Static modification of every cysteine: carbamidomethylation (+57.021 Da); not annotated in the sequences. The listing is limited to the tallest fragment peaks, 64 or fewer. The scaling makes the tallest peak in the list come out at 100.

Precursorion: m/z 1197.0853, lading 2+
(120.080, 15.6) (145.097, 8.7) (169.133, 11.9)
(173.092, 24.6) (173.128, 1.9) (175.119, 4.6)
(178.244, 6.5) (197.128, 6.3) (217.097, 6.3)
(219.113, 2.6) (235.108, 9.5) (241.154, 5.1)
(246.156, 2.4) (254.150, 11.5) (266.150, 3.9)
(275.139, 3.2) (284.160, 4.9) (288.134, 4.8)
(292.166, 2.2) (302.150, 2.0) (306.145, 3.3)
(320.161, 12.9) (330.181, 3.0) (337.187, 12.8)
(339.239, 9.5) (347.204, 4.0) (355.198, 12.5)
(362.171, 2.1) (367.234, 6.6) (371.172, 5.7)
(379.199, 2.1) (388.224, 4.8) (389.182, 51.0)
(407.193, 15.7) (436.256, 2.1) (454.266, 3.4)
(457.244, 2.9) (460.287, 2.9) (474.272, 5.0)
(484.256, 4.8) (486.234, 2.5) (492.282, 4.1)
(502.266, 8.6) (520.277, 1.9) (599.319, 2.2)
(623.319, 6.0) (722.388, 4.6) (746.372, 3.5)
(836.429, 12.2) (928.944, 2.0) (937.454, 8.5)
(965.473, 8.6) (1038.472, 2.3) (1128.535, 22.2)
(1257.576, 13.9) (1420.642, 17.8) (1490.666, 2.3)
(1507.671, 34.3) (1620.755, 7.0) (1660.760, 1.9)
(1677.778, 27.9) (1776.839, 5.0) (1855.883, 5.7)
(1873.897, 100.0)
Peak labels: imm F = 120.080, a(2)+ = 145.097, int. PV-CO = 169.133, b(2)+ = 173.092, y(1)+ = 175.119, int. PV = 197.128, int. FS-H2O = 217.097, int. AF = 219.113, int. FS = 235.108, y(2)+ = 246.156, int. PVG = 254.150, int. AFS-H2O = 288.134, a(3)+ = 292.166, b(3)-H2O+ = 302.150, int. AFS = 306.145, b(3)+ = 320.161, y(3)-NH3+ = 330.181, y(3)+ = 347.204, int. IPVG = 367.234, a(4)+ = 379.199, b(4)-H2O+ = 389.182, b(4)+ = 407.193, int. PVGIS = 454.266, y(4)+ = 460.287, a(5)+ = 492.282, b(5)-H2O+ = 502.266, b(5)+ = 520.277, b(6)-H2O+ = 599.319, y(5)+ = 623.319, y(6)+ = 722.388, y(7)+ = 836.429, y(16)-NH3++ = 928.944, y(16)++ = 937.454, y(8)+ = 965.473, y(9)+ = 1128.535, y(10)+ = 1257.576, y(11)+ = 1420.642, y(12)+ = 1507.671, y(13)+ = 1620.755, y(14)-NH3+ = 1660.760, y(14)+ = 1677.778, y(15)+ = 1776.839, y(16)-H2O+ = 1855.883, y(16)+ = 1873.897
Suggested sequence: TAFSIPVGISYEYENVM[+31.9898]LTAR
How sure: strong, 85%
Next best: none
PTMs: dioxidation on M17
Elemental formula: C107H165N25O35S
Share of listed intensity explained: 84%
Bonds covered: 19 of 20
Source protein: PorT family protein (CUB97_08035, A0A2D3M5N9)
Position in protein: 178-198
Species: Prevotella intermedia
Precursor neutral mass: 2392.156 Da
Order not shown by the fragments: T1-A2

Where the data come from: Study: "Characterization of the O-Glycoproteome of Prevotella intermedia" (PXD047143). Taxon: Prevotella intermedia ATCC 25611 = DSM 20706. Prevotella intermedia was fractionated into membrane, soluble, detergent-extracted inner membrane and outer membrane vesicle samples to characterise its O-glycoproteome. Some membrane and vesicle samples were partially deglycosylated with trifluoromethanesulfonic acid. Proteins were separated by SDS-PAGE into 12 gel segments, digested and analysed by LC-MS/MS. Sample details: strain: ATCC 25611. Enzyme: trypsin. The mass spectrometer used for acquisition was Orbitrap Fusion Lumos.